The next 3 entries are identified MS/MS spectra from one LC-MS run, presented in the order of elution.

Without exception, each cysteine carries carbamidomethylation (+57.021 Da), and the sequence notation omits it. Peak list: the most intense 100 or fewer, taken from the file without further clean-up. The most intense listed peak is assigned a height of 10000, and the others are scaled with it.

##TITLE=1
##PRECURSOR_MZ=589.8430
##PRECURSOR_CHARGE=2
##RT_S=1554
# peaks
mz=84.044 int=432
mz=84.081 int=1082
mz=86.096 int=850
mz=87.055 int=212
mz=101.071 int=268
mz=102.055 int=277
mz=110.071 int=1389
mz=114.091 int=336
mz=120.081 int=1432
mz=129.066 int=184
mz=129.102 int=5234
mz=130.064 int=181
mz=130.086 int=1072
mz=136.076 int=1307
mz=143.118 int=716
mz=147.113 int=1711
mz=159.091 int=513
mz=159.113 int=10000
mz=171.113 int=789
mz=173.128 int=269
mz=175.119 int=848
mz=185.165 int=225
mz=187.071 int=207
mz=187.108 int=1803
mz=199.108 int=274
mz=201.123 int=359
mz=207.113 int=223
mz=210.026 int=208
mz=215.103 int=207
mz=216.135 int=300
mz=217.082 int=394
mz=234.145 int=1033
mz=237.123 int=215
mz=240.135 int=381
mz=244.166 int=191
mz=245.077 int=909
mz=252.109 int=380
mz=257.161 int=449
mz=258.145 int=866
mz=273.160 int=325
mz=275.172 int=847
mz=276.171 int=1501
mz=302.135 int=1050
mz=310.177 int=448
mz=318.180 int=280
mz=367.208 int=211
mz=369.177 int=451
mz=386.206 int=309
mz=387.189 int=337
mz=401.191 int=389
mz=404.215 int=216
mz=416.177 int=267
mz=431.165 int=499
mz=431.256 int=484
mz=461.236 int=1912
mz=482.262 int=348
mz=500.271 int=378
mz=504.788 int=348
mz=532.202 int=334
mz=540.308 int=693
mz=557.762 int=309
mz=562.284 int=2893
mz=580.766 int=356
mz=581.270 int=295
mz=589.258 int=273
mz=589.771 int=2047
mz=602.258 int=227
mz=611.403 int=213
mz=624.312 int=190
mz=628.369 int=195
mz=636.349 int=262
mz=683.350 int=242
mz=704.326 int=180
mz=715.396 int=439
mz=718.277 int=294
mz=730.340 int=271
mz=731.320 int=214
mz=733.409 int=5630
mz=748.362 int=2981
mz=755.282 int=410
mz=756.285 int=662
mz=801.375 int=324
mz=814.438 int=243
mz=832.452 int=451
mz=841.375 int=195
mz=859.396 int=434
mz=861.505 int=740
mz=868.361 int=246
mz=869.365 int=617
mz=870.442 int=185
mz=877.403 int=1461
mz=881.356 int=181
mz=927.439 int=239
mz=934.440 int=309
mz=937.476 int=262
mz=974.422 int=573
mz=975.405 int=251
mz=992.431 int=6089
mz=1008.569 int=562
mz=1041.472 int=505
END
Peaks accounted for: 147.11 -> y1 +K, 234.15 -> y2 +S, 733.41 -> y7, 367.21 -> y7++, 861.51 -> y8 +K, 431.26 -> y8++, 1008.57 -> y9 +F, 504.79 -> y9++, 540.31 -> y10++ +A, 171.11 -> b2 +VA, 318.18 -> b3 +F, 832.45 -> b8, 129.10 -> y1-H2O, 130.09 -> y1-NH3, 216.14 -> y2-H2O, 715.40 -> y7-H2O, 814.44 -> b8-H2O, 143.12 -> a2, 387.19 -> internal PTST, 500.27 -> internal PTSTI, 84.08 -> immonium K-NH3, 86.10 -> immonium L/I, 120.08 -> immonium F
Interpretation: VAFKPTSTISK [0.99]
Modifications: none
Molecular formula: C54H91N13O16
Monoisotopic mass: 1177.6707 Da
Matched intensity: 31%
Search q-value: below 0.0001
Residues whose order the peaks leave open: P5-T8

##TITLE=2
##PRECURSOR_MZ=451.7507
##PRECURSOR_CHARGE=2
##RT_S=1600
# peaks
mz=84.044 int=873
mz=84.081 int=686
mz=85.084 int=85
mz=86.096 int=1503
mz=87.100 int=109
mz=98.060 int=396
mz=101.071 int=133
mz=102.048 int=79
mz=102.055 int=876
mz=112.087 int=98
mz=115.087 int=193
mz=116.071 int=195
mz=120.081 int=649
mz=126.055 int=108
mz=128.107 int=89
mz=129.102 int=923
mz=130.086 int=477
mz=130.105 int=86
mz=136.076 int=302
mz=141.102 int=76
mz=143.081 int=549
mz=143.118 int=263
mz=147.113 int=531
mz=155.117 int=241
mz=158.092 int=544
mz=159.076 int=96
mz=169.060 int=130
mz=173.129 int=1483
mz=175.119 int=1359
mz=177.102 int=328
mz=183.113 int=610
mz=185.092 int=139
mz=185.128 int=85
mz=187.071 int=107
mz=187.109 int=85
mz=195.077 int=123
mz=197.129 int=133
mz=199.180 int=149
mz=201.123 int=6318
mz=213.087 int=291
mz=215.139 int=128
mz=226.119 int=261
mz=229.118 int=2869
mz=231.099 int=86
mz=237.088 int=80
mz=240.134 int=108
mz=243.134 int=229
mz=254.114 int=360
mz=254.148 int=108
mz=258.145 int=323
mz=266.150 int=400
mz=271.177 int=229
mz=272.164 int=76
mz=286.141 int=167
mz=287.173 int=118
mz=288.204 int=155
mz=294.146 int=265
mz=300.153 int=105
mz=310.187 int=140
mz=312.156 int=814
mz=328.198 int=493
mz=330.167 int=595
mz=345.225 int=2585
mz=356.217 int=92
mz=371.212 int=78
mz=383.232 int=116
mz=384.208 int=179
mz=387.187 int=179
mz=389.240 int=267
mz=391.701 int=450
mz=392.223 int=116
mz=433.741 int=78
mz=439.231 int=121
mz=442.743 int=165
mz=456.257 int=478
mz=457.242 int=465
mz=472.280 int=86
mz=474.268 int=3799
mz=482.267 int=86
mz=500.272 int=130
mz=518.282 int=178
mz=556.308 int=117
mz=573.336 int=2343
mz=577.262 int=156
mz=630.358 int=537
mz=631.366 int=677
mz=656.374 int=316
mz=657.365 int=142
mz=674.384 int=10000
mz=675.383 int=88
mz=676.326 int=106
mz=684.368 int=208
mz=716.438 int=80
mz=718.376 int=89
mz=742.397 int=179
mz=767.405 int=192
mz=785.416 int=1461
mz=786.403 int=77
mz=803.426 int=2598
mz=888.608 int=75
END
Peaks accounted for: 175.12 -> y1 +R, 288.20 -> y2 +L, 345.23 -> y3 +G, 474.27 -> y4 +E, 573.34 -> y5 +V, 287.17 -> y5++, 674.38 -> y6 +T, 803.43 -> y7 +E, 229.12 -> b2 +VE, 330.17 -> b3 +T, 158.09 -> y1-NH3, 271.18 -> y2-NH3, 328.20 -> y3-NH3, 456.26 -> y4-H2O, 457.24 -> y4-NH3, 556.31 -> y5-NH3, 656.37 -> y6-H2O, 785.42 -> y7-H2O, 786.40 -> y7-NH3, 312.16 -> b3-H2O, 201.12 -> a2, 442.74 -> precursor-H2O++, 159.08 -> internal EG-CO, 169.06 -> internal EG-H2O, 187.07 -> internal EG, 213.09 -> internal ET-H2O, 231.10 -> internal ET, 286.14 -> internal VEG, 300.15 -> internal EGL, 387.19 -> internal TVEG, 84.04 -> immonium E-H2O, 86.10 -> immonium L/I, 102.06 -> immonium E, 112.09 -> immonium R-NH3, 87.10 -> immonium L/I isotope, 675.38 -> y6 isotope
Interpretation: VETVEGLR [0.99]
Modifications: none
Molecular formula: C38H67N11O14
Monoisotopic mass: 901.4869 Da
Matched intensity: 73%
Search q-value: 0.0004
Residues whose order the peaks leave open: none

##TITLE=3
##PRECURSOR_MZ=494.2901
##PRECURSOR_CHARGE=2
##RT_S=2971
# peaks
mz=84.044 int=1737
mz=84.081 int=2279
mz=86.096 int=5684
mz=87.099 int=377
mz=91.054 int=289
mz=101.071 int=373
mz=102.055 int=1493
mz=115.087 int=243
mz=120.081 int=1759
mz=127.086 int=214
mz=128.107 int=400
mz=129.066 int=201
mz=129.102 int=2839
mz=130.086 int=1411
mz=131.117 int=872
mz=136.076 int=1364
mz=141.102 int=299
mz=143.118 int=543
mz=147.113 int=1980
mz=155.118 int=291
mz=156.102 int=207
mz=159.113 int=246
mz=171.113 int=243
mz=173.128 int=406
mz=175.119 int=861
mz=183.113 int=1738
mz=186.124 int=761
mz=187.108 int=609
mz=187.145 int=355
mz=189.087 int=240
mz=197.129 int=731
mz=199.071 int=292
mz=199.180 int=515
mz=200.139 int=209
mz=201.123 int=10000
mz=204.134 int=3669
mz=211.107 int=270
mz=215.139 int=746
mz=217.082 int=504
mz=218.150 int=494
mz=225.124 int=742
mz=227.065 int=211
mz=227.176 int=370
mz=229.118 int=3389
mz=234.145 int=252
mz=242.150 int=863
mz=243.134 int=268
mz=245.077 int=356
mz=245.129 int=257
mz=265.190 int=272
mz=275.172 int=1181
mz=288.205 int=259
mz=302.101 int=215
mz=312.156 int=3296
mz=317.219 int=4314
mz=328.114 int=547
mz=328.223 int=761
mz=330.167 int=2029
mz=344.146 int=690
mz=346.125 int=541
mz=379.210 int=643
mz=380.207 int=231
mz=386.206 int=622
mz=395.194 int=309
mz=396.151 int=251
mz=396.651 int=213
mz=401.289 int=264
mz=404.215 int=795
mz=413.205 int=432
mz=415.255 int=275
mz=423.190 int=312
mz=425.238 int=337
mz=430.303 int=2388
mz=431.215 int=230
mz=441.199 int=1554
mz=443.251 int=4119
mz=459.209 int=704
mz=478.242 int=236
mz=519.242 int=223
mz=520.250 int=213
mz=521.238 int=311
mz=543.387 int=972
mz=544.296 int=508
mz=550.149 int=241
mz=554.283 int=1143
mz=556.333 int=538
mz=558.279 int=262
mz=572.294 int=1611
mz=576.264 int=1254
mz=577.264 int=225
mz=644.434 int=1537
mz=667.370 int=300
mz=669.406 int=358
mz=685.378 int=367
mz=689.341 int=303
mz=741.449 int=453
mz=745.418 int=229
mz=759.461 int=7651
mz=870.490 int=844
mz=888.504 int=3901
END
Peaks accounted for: 147.11 -> y1 +K, 204.13 -> y2 +G, 317.22 -> y3 +I, 430.30 -> y4 +L, 543.39 -> y5 +L, 644.43 -> y6 +T, 759.46 -> y7 +D, 888.50 -> y8 +E, 229.12 -> b2 +VE, 344.15 -> b3 +D, 558.28 -> b5 +TL, 129.10 -> y1-H2O, 130.09 -> y1-NH3, 186.12 -> y2-H2O, 187.11 -> y2-NH3, 741.45 -> y7-H2O, 870.49 -> y8-H2O, 211.11 -> b2-H2O, 201.12 -> a2, 143.12 -> internal IG-CO, 171.11 -> internal IG, 187.15 -> internal TL-CO, 189.09 -> internal DT-CO, 197.13 -> internal TL-H2O, 199.07 -> internal DT-H2O, 199.18 -> internal LL-CO, 215.14 -> internal TL, 217.08 -> internal DT, 227.07 -> internal ED-H2O, 227.18 -> internal LL, 245.08 -> internal ED, 312.16 -> internal DTL-H2O, 328.11 -> internal EDT-H2O, 328.22 -> internal TLL, 330.17 -> internal DTL, 346.13 -> internal EDT, 443.25 -> internal DTLL, 459.21 -> internal EDTL, 84.04 -> immonium E-H2O, 84.08 -> immonium K-NH3, 86.10 -> immonium L/I, 102.06 -> immonium E, 87.10 -> immonium L/I isotope
Interpretation: VEDTLLIGK [0.99]
Modifications: none
Molecular formula: C44H78N10O15
Monoisotopic mass: 986.5648 Da
Matched intensity: 72%
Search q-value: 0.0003
Residues whose order the peaks leave open: none

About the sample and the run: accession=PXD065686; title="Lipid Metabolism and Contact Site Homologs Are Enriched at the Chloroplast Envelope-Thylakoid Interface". Origin (species): Lathyrus oleraceus. The study asks how lipids move from the chloroplast envelope to the thylakoid membrane, testing for direct membrane contacts. Pea chloroplast membranes were split into inner envelope and thylakoid fractions and then separated on continuous sucrose gradients. Serial gradient fractions were profiled by proteomics to find proteins enriched in an intermediate-density membrane population. Sample conditions: material: chloroplast membrane fraction; extract: sucrose gradient membrane fraction, in-gel tryptic digest. The digest was prepared with trypsin. Source instrument: Orbitrap Eclipse.